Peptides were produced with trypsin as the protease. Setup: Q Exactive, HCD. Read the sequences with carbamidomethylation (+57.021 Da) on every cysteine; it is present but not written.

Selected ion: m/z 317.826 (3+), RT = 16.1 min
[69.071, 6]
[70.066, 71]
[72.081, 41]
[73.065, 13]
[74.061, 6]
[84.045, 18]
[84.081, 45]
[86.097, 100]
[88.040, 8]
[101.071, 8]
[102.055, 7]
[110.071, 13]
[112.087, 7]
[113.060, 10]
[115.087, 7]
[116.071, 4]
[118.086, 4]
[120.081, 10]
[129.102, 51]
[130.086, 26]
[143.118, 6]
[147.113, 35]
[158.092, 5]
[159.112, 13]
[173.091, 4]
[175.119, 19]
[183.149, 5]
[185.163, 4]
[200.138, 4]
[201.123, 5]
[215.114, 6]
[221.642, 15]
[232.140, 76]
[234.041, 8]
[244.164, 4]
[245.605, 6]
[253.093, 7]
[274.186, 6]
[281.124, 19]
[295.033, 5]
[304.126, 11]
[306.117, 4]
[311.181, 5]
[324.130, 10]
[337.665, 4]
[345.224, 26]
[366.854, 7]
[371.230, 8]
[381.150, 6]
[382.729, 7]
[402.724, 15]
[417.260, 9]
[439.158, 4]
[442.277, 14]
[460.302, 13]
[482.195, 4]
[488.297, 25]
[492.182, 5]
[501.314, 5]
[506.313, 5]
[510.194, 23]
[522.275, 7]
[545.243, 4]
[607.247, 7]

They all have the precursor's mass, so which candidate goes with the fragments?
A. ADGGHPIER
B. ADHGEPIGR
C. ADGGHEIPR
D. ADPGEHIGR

Answer: B

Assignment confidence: very strong
Peak assignments: y1+ (175.12); y2+ (232.14); y3+ (345.22); y4+ (442.28); y4++ (221.64); b3+ (324.13); b4+ (381.15); b5+ (510.19); b6+ (607.25); b6++ (304.13); y1-NH3+ (158.09); y2-NH3+ (215.11); b3-H2O+ (306.12); b5-H2O+ (492.18); internal DH (253.09); internal DHGE (439.16); Imm-P (70.07); Imm-E-H2O (84.05); Imm-L/I (86.10); Imm-D (88.04); Imm-E (102.06); Imm-H (110.07); Imm-R-NH3 (112.09)